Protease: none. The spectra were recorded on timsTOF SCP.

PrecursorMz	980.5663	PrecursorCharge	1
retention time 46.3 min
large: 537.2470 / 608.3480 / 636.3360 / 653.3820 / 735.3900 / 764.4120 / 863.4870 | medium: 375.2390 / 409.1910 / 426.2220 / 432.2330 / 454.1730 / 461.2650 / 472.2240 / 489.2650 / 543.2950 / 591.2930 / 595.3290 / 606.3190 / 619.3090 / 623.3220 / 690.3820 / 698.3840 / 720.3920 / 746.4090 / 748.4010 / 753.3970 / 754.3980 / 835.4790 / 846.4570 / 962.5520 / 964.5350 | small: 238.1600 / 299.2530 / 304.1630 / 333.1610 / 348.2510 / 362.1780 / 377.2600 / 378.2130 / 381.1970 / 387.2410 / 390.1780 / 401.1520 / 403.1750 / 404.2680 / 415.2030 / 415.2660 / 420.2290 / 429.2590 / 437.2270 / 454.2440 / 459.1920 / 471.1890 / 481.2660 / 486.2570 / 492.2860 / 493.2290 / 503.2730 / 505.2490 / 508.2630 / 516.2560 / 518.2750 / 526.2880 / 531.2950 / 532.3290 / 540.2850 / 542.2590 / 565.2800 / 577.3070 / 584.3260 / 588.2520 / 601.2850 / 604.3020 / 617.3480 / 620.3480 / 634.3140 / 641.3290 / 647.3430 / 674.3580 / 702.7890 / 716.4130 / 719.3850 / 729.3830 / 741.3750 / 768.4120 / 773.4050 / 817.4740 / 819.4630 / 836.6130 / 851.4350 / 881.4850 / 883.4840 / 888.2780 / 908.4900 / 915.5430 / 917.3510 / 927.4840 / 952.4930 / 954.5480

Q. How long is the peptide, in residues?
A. The peptide is 9 residues long.

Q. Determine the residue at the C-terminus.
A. Valine (V).

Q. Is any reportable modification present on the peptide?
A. None.

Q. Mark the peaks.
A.
ion	m/z
y4	492.2860
y6	606.3190
y7	753.3970
b3	375.2390
b5	489.2650
b6	636.3360
b7	764.4120
b8	863.4870
b6-NH3	619.3090
b7-H2O	746.4090
b8-NH3	846.4570
a6	608.3480
a8	835.4790
prec-H2O	962.5520
internal VFG	304.1630
internal GFQ	333.1610
internal GGFQ	390.1780
internal FGGF	409.1910

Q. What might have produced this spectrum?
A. KVFGGFQVV
Probability correct: 0.99
Runners-up: none

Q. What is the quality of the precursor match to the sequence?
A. The mass error is +10.1 ppm, as the calculated m/z is 980.5564.

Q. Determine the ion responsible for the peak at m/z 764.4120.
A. The ion b7 accounts for m/z 764.4120: the first 7 residues (KVFGGFQ), charge 1+.